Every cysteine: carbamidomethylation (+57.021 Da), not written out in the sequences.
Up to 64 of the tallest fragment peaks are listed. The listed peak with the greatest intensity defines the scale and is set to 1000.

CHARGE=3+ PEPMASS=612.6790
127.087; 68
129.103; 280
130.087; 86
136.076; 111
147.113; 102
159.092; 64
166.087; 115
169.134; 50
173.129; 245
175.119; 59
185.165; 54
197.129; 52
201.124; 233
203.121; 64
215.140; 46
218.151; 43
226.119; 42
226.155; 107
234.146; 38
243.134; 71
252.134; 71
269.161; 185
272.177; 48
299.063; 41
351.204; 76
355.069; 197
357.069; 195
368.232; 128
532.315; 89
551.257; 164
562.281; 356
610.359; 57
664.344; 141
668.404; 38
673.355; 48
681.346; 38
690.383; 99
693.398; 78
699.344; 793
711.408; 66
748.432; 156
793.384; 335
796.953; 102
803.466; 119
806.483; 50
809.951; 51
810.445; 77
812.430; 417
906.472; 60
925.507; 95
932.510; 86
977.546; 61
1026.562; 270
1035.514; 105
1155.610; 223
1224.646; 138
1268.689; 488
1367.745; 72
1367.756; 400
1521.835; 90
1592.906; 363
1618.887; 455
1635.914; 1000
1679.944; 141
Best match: (carb)-ISPKVLETILHSEQAK (prob. 0.80) or ISPK(carb)VLETILHSEQAK (prob. 0.05)
The fragments leave the site open.
Observed mass: 1835.015 Da
Peak assignments, taking the likeliest candidate:
147.113,y1 +K
218.151,y2 +A
562.281,y5 +SEQ
699.344,y6 +H
812.430,y7 +L
925.507,y8 +I
1026.562,y9 +T
1155.610,y10 +E
1268.689,y11 +L
1367.756,y12 +V
748.432,y13 2+ +K
1592.906,y14 +P
796.953,y14 2+
1679.944,y15 +S
1618.887,b14
809.951,b14 2+
130.087,y1-NH3
201.124,y2-NH3
226.119,b2-H2O
129.103,a1
197.129,internal-TI-H2O
215.140,internal-TI
226.155,internal-PK
243.134,internal-LE
668.404,internal-PKVLET
810.445,b14 2+ iso1

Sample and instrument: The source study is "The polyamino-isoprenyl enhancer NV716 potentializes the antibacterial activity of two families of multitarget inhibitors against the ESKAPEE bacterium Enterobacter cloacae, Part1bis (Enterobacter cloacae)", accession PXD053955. Organism: Enterobacter cloacae. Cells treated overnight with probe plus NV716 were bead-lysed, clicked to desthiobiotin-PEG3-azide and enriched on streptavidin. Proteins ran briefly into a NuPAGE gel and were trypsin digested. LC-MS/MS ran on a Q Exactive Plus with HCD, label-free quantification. Protein digestion was performed with trypsin. Instrument: Q Exactive Plus. Note that fragments of known charge are reported as if singly charged.